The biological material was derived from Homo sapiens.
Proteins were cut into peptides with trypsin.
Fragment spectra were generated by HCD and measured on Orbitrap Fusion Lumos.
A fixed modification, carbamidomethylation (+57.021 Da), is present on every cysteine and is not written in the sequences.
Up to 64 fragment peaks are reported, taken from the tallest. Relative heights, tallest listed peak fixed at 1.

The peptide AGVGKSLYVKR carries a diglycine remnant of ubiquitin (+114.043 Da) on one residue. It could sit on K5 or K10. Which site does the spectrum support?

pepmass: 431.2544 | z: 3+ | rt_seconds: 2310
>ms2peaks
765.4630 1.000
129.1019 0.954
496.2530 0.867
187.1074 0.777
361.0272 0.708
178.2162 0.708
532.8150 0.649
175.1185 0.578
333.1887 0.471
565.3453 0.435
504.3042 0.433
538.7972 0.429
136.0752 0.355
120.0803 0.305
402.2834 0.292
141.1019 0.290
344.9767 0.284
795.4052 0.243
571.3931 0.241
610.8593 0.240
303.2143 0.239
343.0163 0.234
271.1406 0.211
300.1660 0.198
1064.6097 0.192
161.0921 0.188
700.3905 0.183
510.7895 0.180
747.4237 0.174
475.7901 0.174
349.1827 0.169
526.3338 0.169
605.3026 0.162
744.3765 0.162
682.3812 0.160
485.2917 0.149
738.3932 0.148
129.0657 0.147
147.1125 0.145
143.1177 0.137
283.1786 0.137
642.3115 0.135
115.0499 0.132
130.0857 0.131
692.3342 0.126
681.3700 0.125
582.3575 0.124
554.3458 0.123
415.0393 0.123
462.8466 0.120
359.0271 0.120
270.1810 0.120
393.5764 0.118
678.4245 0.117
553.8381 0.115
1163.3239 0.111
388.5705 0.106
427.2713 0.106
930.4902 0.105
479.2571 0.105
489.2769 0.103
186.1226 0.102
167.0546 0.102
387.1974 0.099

The modification is assigned to K5: AGVGK[GG]SLYVKR. The signal assigned to y(3)+ at 402.2834, y(4)+ at 565.3453 and y(6)+ at 765.4630 is compatible with K5 and not with K10.

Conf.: 99%
Peak assignments: 129.0657 [b(2)+]; 136.0752 [imm(Y)]; 175.1185 [y(1)+]; 283.1786 [y(4)++]; 303.2143 [y(2)+]; 387.1974 [int GK[GG]S]; 388.5705 [y(9)+++]; 402.2834 [y(3)+]; 504.3042 [y(7)++]; 532.8150 [y(8)++]; 565.3453 [y(4)+]; 610.8593 [y(10)++]; 678.4245 [y(5)+]; 765.4630 [y(6)+]; 1064.6097 [y(8)+]